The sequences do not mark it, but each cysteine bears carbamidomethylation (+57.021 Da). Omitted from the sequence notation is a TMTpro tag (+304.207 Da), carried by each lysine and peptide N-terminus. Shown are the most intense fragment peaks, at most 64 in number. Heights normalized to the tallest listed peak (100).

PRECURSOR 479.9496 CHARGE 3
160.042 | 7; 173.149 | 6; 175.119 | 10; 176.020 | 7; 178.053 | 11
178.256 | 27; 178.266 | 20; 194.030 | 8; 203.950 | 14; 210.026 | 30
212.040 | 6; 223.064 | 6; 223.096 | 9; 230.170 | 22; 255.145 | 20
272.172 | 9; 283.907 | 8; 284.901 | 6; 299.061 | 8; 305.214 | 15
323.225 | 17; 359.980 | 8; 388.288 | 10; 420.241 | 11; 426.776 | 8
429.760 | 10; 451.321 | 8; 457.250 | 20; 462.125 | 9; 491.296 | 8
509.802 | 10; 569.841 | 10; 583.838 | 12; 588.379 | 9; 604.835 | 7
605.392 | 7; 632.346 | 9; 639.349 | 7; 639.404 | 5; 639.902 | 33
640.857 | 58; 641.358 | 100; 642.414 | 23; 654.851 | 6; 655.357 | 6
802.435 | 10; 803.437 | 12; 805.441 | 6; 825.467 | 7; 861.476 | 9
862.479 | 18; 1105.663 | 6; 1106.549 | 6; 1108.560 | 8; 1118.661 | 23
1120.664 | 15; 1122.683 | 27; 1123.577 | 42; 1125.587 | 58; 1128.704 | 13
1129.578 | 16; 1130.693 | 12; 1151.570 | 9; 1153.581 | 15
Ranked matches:
  DKEGQPR	90%
Modifications: only the fixed ones; Molecular formula: C49[13C]14H106N14[15N]4O19; Calculated mass: 1436.8233 Da; Precursor mass error: +2.6 ppm; Explained intensity: 13%; Bond coverage: 5 of 6
Peaks accounted for:
160.042 | 7 (unassigned); 173.149 | 6 (unassigned); 175.119 | 10 (y1); 176.020 | 7 (unassigned); 178.053 | 11 (unassigned)
178.256 | 27 (unassigned); 178.266 | 20 (unassigned); 194.030 | 8 (unassigned); 203.950 | 14 (unassigned); 210.026 | 30 (unassigned)
212.040 | 6 (unassigned); 223.064 | 6 (unassigned); 223.096 | 9 (unassigned); 230.170 | 22 (unassigned); 255.145 | 20 (y2-NH3)
272.172 | 9 (y2); 283.907 | 8 (unassigned); 284.901 | 6 (unassigned); 299.061 | 8 (unassigned); 305.214 | 15 (tag ion)
323.225 | 17 (unassigned); 359.980 | 8 (unassigned); 388.288 | 10 (unassigned); 420.241 | 11 (b1); 426.776 | 8 (b2++)
429.760 | 10 (unassigned); 451.321 | 8 (unassigned); 457.250 | 20 (y4); 462.125 | 9 (unassigned); 491.296 | 8 (b3++)
509.802 | 10 (y6++); 569.841 | 10 (unassigned); 583.838 | 12 (b5++); 588.379 | 9 (unassigned); 604.835 | 7 (unassigned)
605.392 | 7 (unassigned); 632.346 | 9 (unassigned); 639.349 | 7 (unassigned); 639.404 | 5 (unassigned); 639.902 | 33 (unassigned)
640.857 | 58 (unassigned); 641.358 | 100 (unassigned); 642.414 | 23 (unassigned); 654.851 | 6 (unassigned); 655.357 | 6 (unassigned)
802.435 | 10 (unassigned); 803.437 | 12 (unassigned); 805.441 | 6 (unassigned); 825.467 | 7 (unassigned); 861.476 | 9 (unassigned)
862.479 | 18 (unassigned); 1105.663 | 6 (unassigned); 1106.549 | 6 (unassigned); 1108.560 | 8 (unassigned); 1118.661 | 23 (unassigned)
1120.664 | 15 (unassigned); 1122.683 | 27 (unassigned); 1123.577 | 42 (unassigned); 1125.587 | 58 (unassigned); 1128.704 | 13 (unassigned)
1129.578 | 16 (unassigned); 1130.693 | 12 (unassigned); 1151.570 | 9 (unassigned); 1153.581 | 15 (unassigned)

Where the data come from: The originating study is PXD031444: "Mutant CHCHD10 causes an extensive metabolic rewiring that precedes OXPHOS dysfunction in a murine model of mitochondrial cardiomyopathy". The sample derives from Mus musculus. Conditions of this sample: material: heart. Enzyme: trypsin. For these measurements the instrument was Orbitrap Fusion Lumos and fragmentation was done by HCD.